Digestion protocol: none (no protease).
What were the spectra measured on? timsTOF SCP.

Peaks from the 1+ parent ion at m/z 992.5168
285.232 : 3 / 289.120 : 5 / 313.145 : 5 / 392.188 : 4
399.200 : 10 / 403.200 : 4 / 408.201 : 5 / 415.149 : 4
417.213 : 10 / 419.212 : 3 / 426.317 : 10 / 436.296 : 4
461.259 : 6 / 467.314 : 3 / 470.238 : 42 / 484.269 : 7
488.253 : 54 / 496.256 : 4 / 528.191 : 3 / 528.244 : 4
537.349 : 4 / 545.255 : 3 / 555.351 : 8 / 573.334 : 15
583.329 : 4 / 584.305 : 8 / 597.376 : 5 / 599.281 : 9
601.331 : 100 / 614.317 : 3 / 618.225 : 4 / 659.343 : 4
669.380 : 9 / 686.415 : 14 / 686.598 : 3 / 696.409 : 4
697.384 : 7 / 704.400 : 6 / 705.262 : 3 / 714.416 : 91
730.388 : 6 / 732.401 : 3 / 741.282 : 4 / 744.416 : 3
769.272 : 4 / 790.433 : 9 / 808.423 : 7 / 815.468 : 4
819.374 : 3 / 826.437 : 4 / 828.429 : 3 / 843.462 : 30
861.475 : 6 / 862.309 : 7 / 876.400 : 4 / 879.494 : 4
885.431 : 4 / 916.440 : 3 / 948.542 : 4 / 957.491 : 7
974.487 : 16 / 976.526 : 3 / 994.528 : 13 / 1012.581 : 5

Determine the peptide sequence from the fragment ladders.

The precursor has m/z 992.5168 and charge 1+, which gives a neutral mass of 991.510 Da.

The b-ion series, read from the N-terminus, with a start of 1.007 (one proton):
b? 289.120: +288.113 = a stretch of undetermined residues
b? 417.213: +128.093 = K
b? 488.253: +71.040 = A
b? 601.331: +113.078 = L/I
b? 714.416: +113.085 = L/I
b? 843.462: +129.046 = E
Final b -> MH+ less water: 131.04 = M

Sequence with mass gaps: <288.113>KALLEM. Read L as L or I.

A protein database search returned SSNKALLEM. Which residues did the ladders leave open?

The gap of 288.113 is SSN, calculated 288.107.
The peptide's calculated mass is 991.501 Da.

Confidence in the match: 99%
Annotated peaks:
289.120	b3
392.188	y3
399.200	b4-H2O
417.213	b4
426.317	int. KALL
470.238	b5-H2O
488.253	b5
573.334	a6
583.329	b6-H2O
584.305	b6-NH3
601.331	b6
686.415	y6-H2O
696.409	b7-H2O
697.384	b7-NH3
704.400	y6
714.416	b7
815.468	a8
826.437	b8-NH3
843.462	b8
974.487	precursor-H2O